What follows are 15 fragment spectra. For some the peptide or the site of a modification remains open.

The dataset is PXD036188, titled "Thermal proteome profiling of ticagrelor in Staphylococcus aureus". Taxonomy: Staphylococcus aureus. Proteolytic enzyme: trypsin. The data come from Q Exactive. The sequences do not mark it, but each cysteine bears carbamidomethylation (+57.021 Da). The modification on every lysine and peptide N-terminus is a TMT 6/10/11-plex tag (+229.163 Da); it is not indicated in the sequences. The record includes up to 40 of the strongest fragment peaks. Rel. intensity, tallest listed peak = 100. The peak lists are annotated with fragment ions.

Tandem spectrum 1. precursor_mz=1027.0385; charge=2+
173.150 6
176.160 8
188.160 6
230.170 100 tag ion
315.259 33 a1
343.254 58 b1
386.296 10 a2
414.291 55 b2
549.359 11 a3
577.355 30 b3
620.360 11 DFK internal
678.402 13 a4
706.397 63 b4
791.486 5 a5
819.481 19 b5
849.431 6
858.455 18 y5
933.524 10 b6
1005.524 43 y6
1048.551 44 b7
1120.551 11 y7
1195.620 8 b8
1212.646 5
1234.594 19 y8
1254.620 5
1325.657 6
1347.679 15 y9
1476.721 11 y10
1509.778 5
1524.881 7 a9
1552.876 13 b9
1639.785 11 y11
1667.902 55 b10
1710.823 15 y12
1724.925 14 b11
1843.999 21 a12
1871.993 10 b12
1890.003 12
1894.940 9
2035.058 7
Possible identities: {"LAYEINDFKDGFY": "confident, 99%"}

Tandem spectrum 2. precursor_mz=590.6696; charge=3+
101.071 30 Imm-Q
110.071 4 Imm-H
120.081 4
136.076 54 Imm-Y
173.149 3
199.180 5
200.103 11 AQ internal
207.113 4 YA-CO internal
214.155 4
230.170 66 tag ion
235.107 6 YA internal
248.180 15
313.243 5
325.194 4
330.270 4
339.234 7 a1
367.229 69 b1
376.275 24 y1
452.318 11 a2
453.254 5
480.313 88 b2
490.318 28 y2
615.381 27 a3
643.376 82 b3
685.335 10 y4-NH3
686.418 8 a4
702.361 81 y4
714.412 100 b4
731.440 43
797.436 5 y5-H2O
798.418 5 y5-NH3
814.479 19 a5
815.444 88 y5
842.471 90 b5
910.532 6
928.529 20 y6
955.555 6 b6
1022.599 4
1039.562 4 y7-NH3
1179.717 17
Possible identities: {"HIYAQIID(-h2o)DNK": "possible, 45%", "HIYAQIIDD(-h2o)NK": "possible, 45%"}
These differ only in where the modification sits.

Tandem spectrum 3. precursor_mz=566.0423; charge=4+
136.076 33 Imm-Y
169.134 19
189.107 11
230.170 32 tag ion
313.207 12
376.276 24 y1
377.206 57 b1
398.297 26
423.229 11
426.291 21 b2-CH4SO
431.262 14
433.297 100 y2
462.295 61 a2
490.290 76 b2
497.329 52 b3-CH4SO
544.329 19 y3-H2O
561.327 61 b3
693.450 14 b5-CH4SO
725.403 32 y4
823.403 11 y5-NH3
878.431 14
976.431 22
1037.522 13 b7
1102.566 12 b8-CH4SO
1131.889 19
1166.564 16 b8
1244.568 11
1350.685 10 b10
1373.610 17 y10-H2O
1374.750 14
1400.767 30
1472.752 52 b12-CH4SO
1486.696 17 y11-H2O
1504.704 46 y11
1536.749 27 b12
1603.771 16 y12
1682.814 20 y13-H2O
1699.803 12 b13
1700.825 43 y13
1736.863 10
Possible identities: {"M(ox)IAPVLEELAADYEGK, carrying a calcium ion in place of two protons (+37.947 Da) at an undetermined site": "probable, 90%"}

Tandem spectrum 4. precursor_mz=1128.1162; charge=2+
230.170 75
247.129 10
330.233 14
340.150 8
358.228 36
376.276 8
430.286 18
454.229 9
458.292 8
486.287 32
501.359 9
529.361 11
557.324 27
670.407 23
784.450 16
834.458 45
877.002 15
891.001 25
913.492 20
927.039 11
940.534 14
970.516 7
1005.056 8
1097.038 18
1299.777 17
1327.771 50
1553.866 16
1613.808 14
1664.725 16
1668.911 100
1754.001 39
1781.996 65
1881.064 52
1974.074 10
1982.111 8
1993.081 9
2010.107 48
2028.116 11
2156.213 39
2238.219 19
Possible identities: no peptide assigned

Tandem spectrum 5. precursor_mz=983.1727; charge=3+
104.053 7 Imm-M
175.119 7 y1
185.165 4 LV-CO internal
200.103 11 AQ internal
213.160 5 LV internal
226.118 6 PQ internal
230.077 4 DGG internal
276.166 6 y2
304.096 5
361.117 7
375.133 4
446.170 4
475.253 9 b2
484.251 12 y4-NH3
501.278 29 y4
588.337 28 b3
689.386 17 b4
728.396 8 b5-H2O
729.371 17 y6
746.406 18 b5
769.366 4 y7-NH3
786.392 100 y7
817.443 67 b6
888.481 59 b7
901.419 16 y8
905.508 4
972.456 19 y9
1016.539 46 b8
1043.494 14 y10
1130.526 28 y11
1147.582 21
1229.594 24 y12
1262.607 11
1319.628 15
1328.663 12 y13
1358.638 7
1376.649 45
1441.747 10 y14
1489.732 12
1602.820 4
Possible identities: {"NMITGAAQM(ox)DGGILVVSAADGPMPQTR selected as M+1": "probable, 90%"}

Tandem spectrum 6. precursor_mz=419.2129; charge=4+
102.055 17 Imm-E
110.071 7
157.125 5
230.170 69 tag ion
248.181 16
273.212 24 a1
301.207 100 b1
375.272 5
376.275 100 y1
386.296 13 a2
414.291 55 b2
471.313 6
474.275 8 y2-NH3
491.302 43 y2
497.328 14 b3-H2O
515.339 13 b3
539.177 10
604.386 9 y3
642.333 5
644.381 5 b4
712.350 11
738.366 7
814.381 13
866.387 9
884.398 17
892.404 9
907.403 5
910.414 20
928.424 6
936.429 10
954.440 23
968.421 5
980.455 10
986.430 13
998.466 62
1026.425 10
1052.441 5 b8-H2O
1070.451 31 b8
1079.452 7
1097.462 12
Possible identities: {"ALTETDGDIDK, carrying a calcium ion in place of two protons (+37.947 Da) at an undetermined site": "probable, 90%"}

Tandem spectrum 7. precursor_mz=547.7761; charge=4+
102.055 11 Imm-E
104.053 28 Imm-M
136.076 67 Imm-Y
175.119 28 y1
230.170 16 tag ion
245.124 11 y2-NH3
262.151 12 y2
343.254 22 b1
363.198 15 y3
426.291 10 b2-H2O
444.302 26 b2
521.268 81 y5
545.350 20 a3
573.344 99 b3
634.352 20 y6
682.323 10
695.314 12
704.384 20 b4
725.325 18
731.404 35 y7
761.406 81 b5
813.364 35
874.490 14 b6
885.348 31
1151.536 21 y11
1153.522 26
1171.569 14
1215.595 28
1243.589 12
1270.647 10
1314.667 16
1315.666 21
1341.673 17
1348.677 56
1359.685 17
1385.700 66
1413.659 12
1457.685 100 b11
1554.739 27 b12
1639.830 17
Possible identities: {"LTEMGIYPAVDPLASTSR with a calcium ion in place of two protons (+37.947 Da); the site is not settled": "probable, 90%"}

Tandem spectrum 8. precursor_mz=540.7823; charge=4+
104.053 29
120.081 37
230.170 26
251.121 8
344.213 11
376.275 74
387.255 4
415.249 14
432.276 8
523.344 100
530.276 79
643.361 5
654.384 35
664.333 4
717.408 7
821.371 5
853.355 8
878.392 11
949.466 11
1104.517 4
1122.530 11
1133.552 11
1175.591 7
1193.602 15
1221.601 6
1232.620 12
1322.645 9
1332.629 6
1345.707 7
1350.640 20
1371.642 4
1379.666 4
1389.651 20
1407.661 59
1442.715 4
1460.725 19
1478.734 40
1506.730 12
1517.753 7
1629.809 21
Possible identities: no confident match

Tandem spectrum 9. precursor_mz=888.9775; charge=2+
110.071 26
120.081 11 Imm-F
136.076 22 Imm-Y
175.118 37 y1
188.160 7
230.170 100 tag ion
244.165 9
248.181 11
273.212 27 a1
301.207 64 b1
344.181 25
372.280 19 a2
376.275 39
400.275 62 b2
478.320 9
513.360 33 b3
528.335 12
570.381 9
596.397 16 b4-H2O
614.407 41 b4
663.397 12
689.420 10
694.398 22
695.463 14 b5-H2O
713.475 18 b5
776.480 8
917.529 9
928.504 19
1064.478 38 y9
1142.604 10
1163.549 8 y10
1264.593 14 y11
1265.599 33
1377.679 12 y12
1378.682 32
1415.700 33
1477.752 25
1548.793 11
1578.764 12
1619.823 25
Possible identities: {"AVITVPAYFND(-h2o)AER": "unlikely, 25%", "AVITVPAYFNDAE(-h2o)R": "unlikely, 10%", "something else": "likely, 65%"}
These differ only in where the modification sits.

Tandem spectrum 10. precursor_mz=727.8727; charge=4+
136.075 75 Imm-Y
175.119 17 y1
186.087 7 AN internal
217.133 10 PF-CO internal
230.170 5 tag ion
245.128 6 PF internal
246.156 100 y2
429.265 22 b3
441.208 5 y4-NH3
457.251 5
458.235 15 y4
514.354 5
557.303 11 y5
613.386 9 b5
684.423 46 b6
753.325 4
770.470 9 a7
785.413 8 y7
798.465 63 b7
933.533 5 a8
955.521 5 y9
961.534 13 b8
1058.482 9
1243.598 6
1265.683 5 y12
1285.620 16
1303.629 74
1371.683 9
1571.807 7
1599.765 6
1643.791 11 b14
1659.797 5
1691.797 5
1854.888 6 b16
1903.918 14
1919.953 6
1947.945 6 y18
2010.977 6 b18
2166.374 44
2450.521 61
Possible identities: {"AGALAANYPFATIDPNVGIVEVPDAR + a calcium ion in place of two protons (+37.947 Da) (site open)": "probable, 90%"}

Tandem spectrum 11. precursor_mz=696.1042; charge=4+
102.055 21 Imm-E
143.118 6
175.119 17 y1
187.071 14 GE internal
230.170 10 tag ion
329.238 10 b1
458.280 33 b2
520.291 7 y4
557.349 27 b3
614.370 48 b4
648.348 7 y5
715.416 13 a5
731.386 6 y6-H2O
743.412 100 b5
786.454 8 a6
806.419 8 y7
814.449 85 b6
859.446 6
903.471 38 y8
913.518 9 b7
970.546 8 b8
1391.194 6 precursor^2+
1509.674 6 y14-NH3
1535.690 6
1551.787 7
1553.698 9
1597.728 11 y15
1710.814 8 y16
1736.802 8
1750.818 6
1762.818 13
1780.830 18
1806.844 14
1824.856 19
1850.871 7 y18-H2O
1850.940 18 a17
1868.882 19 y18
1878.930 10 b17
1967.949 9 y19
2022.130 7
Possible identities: {"VEVGEAVGTIAAQSIGEPGTQLTMR plus a calcium ion in place of two protons (+37.947 Da), site not determined": "probable, 90%"}

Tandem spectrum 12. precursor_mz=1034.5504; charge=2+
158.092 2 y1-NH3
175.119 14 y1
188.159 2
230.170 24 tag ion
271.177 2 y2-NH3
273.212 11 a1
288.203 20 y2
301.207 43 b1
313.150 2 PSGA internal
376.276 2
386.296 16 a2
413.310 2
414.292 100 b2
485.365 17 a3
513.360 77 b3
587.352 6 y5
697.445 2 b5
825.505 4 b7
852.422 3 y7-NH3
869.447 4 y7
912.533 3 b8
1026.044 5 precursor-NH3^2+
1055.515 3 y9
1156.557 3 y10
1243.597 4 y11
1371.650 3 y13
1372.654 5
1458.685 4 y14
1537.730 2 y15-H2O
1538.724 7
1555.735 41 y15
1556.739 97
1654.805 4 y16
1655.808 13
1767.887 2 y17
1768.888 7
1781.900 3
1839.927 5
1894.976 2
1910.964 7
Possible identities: {"ALVPSGASTGEH(ox)EAVELR": "likely, 75%", "something else": "unlikely, 25%"}

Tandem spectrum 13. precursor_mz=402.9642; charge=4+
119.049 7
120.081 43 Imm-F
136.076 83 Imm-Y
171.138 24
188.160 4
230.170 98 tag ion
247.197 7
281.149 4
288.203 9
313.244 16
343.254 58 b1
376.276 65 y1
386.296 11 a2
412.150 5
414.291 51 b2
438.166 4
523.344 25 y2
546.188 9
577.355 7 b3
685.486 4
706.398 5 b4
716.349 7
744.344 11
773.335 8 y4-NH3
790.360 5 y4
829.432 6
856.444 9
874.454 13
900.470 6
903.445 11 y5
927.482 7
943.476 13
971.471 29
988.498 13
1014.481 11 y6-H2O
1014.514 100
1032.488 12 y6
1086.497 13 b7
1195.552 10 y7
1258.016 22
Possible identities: {"LAYEINDFK and a calcium ion in place of two protons (+37.947 Da), position not fixed by the fragments": "probable, 90%"}

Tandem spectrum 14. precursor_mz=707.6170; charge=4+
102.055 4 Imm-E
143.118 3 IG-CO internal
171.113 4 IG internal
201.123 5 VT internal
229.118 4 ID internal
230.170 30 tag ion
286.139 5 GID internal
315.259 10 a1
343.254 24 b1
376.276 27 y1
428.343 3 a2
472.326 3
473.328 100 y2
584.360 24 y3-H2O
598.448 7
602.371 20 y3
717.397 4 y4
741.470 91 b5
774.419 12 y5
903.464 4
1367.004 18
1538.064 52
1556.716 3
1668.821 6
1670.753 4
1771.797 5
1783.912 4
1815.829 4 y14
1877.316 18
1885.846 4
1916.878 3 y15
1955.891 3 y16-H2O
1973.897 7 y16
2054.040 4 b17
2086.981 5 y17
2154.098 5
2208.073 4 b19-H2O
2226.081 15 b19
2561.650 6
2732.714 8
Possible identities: {"IIGIDLGTTNSCVTVLEGDEPK, carrying a calcium ion in place of two protons (+37.947 Da) at an undetermined site": "possible, 40%", "something else": "possible, 60%"}

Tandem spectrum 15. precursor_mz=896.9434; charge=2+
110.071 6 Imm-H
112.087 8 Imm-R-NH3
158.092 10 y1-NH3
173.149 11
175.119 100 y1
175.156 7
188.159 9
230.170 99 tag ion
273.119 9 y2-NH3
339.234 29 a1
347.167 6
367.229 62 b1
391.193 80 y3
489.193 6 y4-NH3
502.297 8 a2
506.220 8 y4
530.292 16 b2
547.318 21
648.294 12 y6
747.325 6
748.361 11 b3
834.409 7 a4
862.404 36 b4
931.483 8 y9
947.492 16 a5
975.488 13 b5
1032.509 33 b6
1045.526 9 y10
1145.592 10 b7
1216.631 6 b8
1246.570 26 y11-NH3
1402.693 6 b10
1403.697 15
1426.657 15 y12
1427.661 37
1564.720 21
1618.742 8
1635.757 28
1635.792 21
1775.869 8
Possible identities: {"HYW(diox)NIGIAADTDR": "probable, 90%"}